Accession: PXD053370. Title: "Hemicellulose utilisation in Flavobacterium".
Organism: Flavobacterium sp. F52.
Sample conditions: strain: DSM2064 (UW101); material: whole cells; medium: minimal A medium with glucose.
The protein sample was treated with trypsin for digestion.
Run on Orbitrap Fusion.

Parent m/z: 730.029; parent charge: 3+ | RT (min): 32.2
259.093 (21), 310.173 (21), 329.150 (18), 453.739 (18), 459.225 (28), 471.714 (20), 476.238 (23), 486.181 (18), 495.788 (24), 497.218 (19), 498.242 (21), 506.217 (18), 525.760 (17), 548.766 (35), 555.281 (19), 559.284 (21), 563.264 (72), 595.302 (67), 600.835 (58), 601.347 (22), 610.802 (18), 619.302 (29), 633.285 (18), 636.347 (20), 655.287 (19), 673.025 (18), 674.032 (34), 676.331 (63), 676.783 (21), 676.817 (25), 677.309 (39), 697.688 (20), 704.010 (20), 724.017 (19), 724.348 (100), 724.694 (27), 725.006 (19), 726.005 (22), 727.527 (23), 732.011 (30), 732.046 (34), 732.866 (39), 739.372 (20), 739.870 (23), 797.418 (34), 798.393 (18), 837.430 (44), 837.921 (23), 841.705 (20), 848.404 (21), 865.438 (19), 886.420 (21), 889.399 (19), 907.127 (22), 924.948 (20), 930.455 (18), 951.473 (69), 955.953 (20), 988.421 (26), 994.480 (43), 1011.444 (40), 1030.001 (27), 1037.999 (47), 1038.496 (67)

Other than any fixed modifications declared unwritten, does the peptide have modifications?
Yes. What should be reported: deamidation on N15.

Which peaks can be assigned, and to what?
310.17 y2 +YK, 595.30 y5 +N(+0.98)GI, 724.35 y6 +E, 837.43 y7 +L, 951.47 y8 +N, 476.24 y8(2+), 865.44 y15(2+), 994.48 y17(2+) +EE, 1038.00 y18(2+) +S, 1011.44 b9, 506.22 b9(2+), 619.30 b11(2+) +LI, 676.33 b12(2+) +N, 732.87 b13(2+) +L, 497.22 b9-18(2+), 610.80 b11-17(2+), 724.02 precursor-18(3+), 1038.50 y18(2+)+i

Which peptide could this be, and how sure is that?
ISEEGTHQELINLEN(+0.98)GIYK (0.90)